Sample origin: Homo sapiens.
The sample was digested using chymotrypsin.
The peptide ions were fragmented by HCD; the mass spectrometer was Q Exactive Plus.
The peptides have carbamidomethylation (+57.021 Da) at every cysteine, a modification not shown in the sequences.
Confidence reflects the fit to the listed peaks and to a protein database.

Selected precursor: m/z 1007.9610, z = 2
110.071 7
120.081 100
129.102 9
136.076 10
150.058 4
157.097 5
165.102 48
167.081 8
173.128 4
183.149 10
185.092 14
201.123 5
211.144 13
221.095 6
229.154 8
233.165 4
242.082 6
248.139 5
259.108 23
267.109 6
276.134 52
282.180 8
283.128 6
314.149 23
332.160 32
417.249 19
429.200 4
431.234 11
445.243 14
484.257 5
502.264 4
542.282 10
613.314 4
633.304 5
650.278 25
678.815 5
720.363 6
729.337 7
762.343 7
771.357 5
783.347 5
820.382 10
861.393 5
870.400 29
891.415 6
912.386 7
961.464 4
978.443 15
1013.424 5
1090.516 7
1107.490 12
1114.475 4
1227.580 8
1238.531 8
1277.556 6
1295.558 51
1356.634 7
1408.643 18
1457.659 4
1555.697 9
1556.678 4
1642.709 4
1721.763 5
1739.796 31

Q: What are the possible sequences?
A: FQPSFIGMESAGIHETTY
Assignment confidence: confident, 99%
Not ruled out: none

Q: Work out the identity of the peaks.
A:
  110.071 imm(H)
  120.081 imm(F)
  136.076 imm(Y)
  157.097 internal-PS-CO
  167.081 internal-PS-H2O
  185.092 internal-PS
  248.139 a2
  259.108 b2-NH3
  267.109 internal-HE
  276.134 b2
  283.128 y2
  314.149 internal-PSF-H2O
  332.160 internal-PSF
  445.243 internal-PSFI
  502.264 internal-PSFIG
  633.304 internal-PSFIGM
  650.278 y5
  720.363 b6
  820.382 y7
  861.393 y16-H2O++
  870.400 y16++
  891.415 y8
  978.443 y9
  1107.490 y10
  1238.531 y11
  1277.556 y12-H2O
  1295.558 y12
  1408.643 y13
  1555.697 y14
  1642.709 y15
  1721.763 y16-H2O
  1739.796 y16

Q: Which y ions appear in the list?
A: y2, y5, y7, y8, y9, y10, y11, y12, y13, y14, y15 and y16.

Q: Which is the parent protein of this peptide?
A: Actin, alpha skeletal muscle (ACTA1, P68133), residues 264 to 281 (not unique: other genes encoding it, 3).

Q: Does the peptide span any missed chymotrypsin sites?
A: 2 skipped, after F1 and F5.